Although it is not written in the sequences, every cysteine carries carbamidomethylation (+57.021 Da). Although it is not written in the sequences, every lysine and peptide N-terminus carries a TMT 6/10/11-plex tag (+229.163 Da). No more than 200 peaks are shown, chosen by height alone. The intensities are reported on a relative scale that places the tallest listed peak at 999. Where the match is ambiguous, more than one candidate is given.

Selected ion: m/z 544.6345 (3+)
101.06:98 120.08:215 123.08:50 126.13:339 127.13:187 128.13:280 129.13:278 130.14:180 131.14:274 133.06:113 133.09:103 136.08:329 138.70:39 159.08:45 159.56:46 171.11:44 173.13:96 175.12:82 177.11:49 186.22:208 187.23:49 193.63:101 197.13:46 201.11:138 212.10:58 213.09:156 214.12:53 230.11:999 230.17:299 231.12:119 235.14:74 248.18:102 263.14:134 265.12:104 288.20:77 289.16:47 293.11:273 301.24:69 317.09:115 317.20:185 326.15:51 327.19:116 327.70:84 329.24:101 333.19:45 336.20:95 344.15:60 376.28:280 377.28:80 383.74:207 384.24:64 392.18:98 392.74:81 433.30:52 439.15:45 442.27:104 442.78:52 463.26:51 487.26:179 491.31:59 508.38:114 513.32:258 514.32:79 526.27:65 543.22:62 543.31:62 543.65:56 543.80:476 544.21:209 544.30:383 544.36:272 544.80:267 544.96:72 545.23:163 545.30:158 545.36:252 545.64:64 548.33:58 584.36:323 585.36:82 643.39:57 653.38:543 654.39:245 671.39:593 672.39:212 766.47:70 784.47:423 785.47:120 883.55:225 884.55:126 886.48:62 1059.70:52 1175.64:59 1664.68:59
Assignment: SPVASIVYELNPN
Probability correct: 0.99
Mods: only the fixed ones | Chemical formula: C71[13C]4H119N16[15N]O23 | Matched intensity: 55% | Cleavages seen: 9 of 12 | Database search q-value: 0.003
Fragment ions: 126.13 -> tag reporter; 127.13 -> tag reporter; 128.13 -> tag reporter; 129.13 -> tag reporter; 130.14 -> tag reporter; 131.14 -> tag reporter; 133.06 -> y1; 136.08 -> Imm-Y; 159.08 -> internal-AS; 171.11 -> internal-VA; 212.10 -> y2-H2O; 213.09 -> y2-NH3; 230.11 -> y2; 230.17 -> tag ion; 231.12 -> y2 M+1; 235.14 -> internal-VY-CO; 263.14 -> internal-VY; 265.12 -> internal-YE-CO; 293.11 -> internal-YE; 317.20 -> b1; 344.15 -> y3; 392.18 -> internal-VYE; 463.26 -> internal-SIVY; 513.32 -> b3; 514.32 -> b3 M+1; 584.36 -> b4; 585.36 -> b4 M+1; 653.38 -> b5-H2O; 654.39 -> b5-H2O M+1; 671.39 -> b5; 672.39 -> b5 M+1; 766.47 -> b6-H2O; 784.47 -> b6; 785.47 -> b6 M+1; 883.55 -> b7; 884.55 -> b7 M+1

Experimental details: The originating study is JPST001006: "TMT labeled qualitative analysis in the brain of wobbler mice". The sample under study is from Mus musculus. Sample conditions: material: brain; tmt mix: wobbler and wild type; fraction: 12. The sample was digested using trypsin. The spectra were recorded on Q Exactive.